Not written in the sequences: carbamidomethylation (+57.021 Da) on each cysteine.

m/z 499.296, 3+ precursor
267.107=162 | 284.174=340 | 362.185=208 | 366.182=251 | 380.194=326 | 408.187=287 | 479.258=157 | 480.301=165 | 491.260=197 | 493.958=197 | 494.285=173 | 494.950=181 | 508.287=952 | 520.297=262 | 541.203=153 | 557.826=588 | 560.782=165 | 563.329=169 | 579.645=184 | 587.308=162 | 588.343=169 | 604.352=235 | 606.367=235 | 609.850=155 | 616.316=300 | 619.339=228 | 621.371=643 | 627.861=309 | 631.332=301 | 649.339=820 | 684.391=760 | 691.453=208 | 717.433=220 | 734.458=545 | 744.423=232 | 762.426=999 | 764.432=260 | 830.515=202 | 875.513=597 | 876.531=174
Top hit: KLEHLIIEHVHK
Est. probability: 99%
Modified residues: none | Chemical formula: C69H114N20O17 | Explained intensity: 67% | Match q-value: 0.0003 | Order not fixed by the main ion series: H9-V10, H11-K12
Annotation:
int. EH: 267.107
y2: 284.174
int. LEH: 380.194
int. IEHV: 479.258
b4-NH3: 491.260
b4: 508.287
y4: 520.297
y9^2: 563.329
b5-NH3: 604.352
y10-NH3^2: 619.339
b5: 621.371
y10^2: 627.861
y5-H2O: 631.332
y5: 649.339
y11^2: 684.391
b6-NH3: 717.433
b6: 734.458
y6-H2O: 744.423
y6: 762.426
b7-NH3: 830.515
y7: 875.513

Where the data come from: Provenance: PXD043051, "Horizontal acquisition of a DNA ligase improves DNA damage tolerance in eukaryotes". Sample origin: Adineta vaga. Experimental condition: material: whole animal soluble protein extract. Proteins were proteolysed with trypsin. Data acquired on timsTOF Pro.